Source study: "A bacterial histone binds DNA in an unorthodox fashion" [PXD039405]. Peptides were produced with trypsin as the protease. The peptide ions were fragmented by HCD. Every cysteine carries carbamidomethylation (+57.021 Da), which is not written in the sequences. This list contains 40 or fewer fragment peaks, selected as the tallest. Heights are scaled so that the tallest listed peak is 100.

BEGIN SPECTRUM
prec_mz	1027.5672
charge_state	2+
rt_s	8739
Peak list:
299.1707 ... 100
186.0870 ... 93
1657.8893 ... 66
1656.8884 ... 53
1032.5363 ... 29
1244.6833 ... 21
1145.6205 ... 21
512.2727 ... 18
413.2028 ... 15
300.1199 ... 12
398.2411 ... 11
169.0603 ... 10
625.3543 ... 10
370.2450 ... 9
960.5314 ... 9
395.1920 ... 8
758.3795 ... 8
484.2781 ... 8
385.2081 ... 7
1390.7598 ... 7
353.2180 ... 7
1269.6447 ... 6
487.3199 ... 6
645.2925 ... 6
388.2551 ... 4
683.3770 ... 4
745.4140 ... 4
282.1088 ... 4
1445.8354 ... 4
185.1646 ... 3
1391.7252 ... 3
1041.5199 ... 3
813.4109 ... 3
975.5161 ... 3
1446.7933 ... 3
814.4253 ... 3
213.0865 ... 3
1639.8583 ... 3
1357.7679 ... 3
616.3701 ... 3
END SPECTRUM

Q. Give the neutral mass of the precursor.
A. Evaluating 2 × (m/z − 1.00728) gives 2053.120 Da.

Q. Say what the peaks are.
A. 169.0603 -> b2-NH3, 186.0870 -> b2, 213.0865 -> internal PD, 282.1088 -> internal PDS-H2O, 299.1707 -> b3, 300.1199 -> internal PDS, 370.2450 -> y3-H2O, 388.2551 -> y3, 398.2411 -> b4, 413.2028 -> internal PDSI, 487.3199 -> y4, 512.2727 -> internal PDSIV, 616.3701 -> y5, 625.3543 -> internal PDSIVI, 745.4140 -> y6, 975.5161 -> y8, 1032.5363 -> y9, 1145.6205 -> y10, 1244.6833 -> y11, 1357.7679 -> y12, 1639.8583 -> y15-NH3, 1656.8884 -> y15, 1657.8893 -> y15 M+1

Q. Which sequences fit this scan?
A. GQLVPDSIVIGMVEEVLQK (secure)

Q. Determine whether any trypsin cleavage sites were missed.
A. No missed sites.

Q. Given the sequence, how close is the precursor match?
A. The expected m/z is 1027.5637, making the error +3.4 ppm.